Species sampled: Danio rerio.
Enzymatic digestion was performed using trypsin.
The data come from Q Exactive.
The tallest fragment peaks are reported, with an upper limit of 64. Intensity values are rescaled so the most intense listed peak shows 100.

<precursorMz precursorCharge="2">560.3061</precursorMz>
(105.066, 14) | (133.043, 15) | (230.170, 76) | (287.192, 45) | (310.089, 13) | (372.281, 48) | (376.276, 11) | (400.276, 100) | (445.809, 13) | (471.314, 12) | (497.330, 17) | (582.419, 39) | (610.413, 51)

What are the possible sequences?
[TMT6plex]-GLPLISC[Carbamidomethyl]M 99%

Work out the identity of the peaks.
310.089 -> y2+, 287.192 -> b1+, 400.276 -> b2+, 497.330 -> b3+, 610.413 -> b4+, 372.281 -> a2+, 582.419 -> a4+, 133.043 -> immonium C(cam), 230.170 -> intact tag

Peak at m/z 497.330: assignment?
m/z 497.330: b3+, the first 3 residues (GLP), charge 1+.

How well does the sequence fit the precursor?
theoretical_mz=560.3088; error=-4.8 ppm.

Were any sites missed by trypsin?
No, none.

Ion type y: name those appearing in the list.
y2.